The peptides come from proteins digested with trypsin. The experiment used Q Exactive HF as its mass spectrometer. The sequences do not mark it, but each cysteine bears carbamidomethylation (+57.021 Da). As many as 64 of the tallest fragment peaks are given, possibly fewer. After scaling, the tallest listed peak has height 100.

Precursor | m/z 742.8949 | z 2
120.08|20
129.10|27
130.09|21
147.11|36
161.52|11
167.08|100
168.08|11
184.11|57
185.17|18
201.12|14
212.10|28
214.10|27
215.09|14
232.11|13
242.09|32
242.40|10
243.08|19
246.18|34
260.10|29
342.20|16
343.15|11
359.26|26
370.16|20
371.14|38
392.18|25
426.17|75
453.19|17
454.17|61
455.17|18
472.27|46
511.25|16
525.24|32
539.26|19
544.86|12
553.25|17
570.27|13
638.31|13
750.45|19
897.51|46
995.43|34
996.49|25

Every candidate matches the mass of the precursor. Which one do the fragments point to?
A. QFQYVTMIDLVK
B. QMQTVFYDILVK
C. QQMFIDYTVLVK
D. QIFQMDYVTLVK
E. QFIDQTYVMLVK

The answer is B, QMQTVFYDILVK. The b and y ion matches total 3 for A, 6 for B, 3 for C, 3 for D and 3 for E.

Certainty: confident, 99%
Peak assignments:
* 120.08 = immonium F
* 129.10 = y1-H2O
* 130.09 = y1-NH3
* 147.11 = y1
* 232.11 = a2
* 242.09 = b2-H2O
* 243.08 = b2-NH3
* 246.18 = y2
* 260.10 = b2
* 342.20 = internal DIL
* 359.26 = y3
* 370.16 = b3-H2O
* 371.14 = b3-NH3
* 392.18 = internal YDI
* 426.17 = internal FYD
* 525.24 = internal VFYD
* 570.27 = b5-H2O
* 750.45 = y6
* 897.51 = y7
* 995.43 = b8-H2O